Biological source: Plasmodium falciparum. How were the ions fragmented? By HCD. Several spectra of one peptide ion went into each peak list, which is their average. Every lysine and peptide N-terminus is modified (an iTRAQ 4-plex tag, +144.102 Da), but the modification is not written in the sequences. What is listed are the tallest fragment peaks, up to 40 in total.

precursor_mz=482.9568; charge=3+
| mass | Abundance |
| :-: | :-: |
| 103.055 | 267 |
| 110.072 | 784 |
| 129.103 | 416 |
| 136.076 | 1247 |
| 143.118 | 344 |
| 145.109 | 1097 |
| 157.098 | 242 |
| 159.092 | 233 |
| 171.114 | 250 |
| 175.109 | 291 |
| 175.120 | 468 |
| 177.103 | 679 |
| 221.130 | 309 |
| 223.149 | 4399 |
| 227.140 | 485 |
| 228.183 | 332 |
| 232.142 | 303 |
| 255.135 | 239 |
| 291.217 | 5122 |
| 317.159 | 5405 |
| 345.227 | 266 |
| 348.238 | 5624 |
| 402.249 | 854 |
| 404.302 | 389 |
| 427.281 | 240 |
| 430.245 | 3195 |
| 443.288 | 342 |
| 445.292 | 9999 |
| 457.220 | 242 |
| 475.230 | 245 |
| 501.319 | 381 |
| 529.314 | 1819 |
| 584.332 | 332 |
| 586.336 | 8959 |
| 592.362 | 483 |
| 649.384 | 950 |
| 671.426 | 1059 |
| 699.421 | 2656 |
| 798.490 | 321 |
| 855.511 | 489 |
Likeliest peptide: GDIVGIVGFPGK
How sure: 0.99
Runners-up: none
Formula: C62[13C]6H111N15[15N]2O17 | Monoisotopic mass: 1445.8486 Da | Intensity explained: 88% | Order not shown by the fragments: G1-D2
Marked peaks:
129.103  VG-CO internal
143.118  GI-CO internal
145.109  tag ion
157.098  VG internal
171.114  GI internal
223.149  y3^2
291.217  y1
317.159  b2
348.238  y2
402.249  a3
427.281  y3-H2O
430.245  b3
445.292  y3
501.319  a4
529.314  b4
586.336  b5
592.362  y4
649.384  y5
671.426  a6
699.421  b6
798.490  b7
855.511  b8